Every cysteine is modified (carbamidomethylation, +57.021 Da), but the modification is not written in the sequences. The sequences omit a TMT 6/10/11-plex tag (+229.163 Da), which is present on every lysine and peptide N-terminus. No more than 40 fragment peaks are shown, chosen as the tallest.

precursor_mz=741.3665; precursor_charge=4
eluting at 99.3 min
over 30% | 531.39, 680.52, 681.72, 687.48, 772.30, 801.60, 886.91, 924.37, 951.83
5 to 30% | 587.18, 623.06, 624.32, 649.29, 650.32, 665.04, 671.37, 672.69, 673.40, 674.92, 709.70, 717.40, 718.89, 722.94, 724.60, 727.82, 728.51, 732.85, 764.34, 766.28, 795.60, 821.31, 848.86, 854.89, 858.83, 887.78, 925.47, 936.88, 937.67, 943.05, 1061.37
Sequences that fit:
1) GRQYPWGVAEVENGEHCDFTILR (99%)
Mods: only the fixed ones | Calculated monoisotopic mass: 2961.4395 Da | Precursor error: -0.9 ppm | Matched intensity: 76% | Backbone bonds with an ion: 11 of 22 | Species: Mus musculus
Interpreted peaks: [(649.29, "y5+"), (764.34, "y6+"), (924.37, "y7+"), (1061.37, "y8+"), (531.39, "y8++"), (681.72, "y11++"), (795.60, "y13++"), (623.06, "b9++"), (687.48, "b10++"), (801.60, "b12++"), (858.83, "b13++"), (886.91, "b14++"), (951.83, "b15++"), (680.52, "b16+++"), (772.30, "b18+++"), (821.31, "b19+++"), (854.89, "b20+++"), (717.40, "b4-NH3+"), (624.32, "y10++ or y16-H2O+++"), (650.32, "y5+ 13C"), (925.47, "y7+ 13C")]

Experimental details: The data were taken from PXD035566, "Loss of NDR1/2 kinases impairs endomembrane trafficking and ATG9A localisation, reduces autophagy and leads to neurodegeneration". Sample from Mus musculus. Recorded for this sample: strain: C57BL/6J background; material: hippocampus; time: postnatal day 20; extract: total proteome (phospho-enrichment flow-through), high-pH reversed-phase fraction; tmt mix: 5 control and 5 Ndr1/2 double knockout hippocampi; fraction: high-pH fraction 4. The protein sample was treated with trypsin for digestion. The fragmentation method was CID, and the measurements were made on Orbitrap Eclipse. MS2 resolution: low (0.5 m/z tolerance).